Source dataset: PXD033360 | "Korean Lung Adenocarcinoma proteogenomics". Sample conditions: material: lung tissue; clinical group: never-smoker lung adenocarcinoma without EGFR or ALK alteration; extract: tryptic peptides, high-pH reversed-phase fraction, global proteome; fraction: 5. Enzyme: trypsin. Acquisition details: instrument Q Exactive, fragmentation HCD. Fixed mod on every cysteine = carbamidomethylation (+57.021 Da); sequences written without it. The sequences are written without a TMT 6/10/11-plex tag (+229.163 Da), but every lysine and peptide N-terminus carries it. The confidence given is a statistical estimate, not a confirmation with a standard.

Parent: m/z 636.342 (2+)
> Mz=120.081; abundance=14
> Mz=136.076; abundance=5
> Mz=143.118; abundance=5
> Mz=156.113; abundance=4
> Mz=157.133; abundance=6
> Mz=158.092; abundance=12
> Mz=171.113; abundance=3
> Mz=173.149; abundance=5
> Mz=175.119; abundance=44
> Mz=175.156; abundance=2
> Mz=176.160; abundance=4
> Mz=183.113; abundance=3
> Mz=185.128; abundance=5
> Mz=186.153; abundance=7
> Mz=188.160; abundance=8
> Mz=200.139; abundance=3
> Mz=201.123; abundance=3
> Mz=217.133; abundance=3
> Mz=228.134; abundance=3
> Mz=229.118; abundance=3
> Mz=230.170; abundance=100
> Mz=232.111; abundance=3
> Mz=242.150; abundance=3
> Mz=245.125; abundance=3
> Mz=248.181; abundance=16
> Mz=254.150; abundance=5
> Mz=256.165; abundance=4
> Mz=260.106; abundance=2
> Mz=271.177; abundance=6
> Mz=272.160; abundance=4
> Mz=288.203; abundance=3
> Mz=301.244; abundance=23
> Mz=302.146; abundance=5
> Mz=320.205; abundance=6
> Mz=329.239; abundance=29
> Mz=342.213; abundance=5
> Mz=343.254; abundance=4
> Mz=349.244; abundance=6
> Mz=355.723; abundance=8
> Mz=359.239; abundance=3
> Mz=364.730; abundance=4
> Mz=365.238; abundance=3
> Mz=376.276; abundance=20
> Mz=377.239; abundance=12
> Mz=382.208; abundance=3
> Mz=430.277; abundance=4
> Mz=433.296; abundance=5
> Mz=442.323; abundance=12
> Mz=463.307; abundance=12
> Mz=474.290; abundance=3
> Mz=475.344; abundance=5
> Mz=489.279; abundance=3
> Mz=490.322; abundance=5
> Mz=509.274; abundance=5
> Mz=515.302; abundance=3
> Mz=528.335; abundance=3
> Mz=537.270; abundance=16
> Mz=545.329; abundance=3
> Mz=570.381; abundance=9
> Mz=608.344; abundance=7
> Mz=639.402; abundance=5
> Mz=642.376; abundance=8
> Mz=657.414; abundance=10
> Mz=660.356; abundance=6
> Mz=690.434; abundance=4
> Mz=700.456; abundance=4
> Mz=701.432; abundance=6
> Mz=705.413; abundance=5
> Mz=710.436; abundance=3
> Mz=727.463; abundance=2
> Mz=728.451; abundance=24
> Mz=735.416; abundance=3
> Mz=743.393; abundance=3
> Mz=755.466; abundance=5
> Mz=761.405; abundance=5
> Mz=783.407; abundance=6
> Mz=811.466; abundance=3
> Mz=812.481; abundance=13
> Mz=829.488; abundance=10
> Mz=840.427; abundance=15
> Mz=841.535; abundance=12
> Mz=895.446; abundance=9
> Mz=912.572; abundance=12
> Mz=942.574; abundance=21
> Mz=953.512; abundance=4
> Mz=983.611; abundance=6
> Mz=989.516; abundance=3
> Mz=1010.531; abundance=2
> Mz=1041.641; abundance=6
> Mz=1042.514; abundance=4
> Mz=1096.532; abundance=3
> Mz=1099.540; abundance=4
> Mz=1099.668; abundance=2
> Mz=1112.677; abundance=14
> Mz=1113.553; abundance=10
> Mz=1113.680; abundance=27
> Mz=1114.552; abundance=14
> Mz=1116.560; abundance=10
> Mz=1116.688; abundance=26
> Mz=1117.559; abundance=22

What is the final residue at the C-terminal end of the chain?
Arginine, written R.

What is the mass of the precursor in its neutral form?
(m/z − 1.00728) × 2 = 1270.669 Da.

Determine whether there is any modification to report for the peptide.
No, none to report.

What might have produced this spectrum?
FCVFGLGSR
Confidence: 99%

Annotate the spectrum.
120.08 = imm. F, 158.09 = y1-NH3+, 175.12 = y1+, 230.17 = cleaved tag, 245.13 = y2-NH3+, 302.15 = y3-NH3+, 349.24 = a1+, 377.24 = b1+, 489.28 = y5+, 509.27 = a2+, 537.27 = b2+, 608.34 = a3+, 735.42 = y7+, 783.41 = b4+, 840.43 = b5+, 895.45 = y8+, 953.51 = b6+, 1010.53 = b7+
Another precursor seems to contribute: VLQSALAAIR, 2+, precursor 635.91. Ions: 288.20 = y2+, 359.24 = y3+, 430.28 = y4+, 442.32 = b2+, 570.38 = b3+, 657.41 = b4+, 701.43 = y7+, 728.45 = b5+, 829.49 = y8+, 841.54 = b6+, 912.57 = b7+, 942.57 = y9+, 983.61 = b8+